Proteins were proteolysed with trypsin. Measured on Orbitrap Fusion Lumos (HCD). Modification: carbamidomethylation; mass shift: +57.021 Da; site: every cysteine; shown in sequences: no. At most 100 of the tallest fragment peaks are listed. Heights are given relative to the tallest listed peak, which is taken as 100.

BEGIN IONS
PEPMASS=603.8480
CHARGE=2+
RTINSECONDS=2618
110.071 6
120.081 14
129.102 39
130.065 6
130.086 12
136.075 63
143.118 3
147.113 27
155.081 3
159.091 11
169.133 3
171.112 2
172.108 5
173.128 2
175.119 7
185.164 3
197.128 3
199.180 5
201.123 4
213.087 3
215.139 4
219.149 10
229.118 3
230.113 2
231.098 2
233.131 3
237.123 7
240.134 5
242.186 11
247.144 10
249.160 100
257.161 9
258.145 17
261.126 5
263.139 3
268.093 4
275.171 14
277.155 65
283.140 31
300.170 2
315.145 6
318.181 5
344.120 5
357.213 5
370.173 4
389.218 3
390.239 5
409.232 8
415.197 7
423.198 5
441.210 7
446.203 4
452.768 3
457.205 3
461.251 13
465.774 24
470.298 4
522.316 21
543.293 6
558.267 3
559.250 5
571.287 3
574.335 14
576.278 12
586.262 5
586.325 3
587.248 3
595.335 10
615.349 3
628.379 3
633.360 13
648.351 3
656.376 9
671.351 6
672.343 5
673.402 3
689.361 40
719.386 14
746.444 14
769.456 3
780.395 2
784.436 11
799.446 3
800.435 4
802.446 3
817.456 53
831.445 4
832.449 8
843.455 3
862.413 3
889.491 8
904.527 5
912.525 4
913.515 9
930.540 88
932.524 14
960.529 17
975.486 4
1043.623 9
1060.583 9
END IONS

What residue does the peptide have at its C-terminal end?
Lysine, written K.

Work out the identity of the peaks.
147.113: y1, 275.171: y2, 461.251: y3, 574.335: y4, 689.361: y5, 817.456: y6, 409.232: y6^2+, 930.540: y7, 465.774: y7^2+, 1043.623: y8, 522.316: y8^2+, 277.155: b2, 390.239: b3, 633.360: b5, 746.444: b6, 932.524: b7, 1060.583: b8, 129.102: y1-H2O, 130.086: y1-NH3, 257.161: y2-H2O, 258.145: y2-NH3, 671.351: y5-H2O, 799.446: y6-H2O, 800.435: y6-NH3, 912.525: y7-H2O, 913.515: y7-NH3, 615.349: b5-H2O, 249.160: a2, 904.527: a7, 595.335: parent-NH3^2+, 201.123: internal-DL-CO, 229.118: internal-DL, 242.186: internal-LK, 300.170: internal-LW, 315.145: internal-WQ, 357.213: internal-LKD, 415.197: internal-DLW, 470.298: internal-LLKD, 543.293: internal-KDLW, 136.075: imm(Y), 159.091: imm(W)

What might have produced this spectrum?
YLLKDLWQK
Confidence in the match: 99%

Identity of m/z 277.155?
Peak m/z 277.155 -> b2: the first 2 residues (YL), charge 1+.